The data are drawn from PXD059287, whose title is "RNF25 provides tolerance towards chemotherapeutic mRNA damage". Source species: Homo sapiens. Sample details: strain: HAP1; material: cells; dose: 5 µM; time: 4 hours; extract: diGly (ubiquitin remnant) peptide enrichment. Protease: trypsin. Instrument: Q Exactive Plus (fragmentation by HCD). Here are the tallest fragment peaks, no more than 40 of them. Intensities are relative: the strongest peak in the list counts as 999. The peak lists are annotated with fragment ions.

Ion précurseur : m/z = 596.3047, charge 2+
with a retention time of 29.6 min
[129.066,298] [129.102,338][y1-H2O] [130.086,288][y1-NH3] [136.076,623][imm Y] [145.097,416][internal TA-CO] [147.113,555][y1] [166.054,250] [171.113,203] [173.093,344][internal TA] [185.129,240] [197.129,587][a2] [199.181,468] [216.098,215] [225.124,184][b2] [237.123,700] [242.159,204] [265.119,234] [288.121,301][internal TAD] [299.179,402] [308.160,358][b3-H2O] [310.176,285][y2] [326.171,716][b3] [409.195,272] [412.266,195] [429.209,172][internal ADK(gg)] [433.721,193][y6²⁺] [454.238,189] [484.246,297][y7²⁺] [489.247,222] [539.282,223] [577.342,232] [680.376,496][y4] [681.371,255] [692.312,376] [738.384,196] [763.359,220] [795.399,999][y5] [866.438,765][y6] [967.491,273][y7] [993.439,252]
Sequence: (pyro)-QITADK(gg)QYK
Estimated probability: 99%
Explained intensity: 58%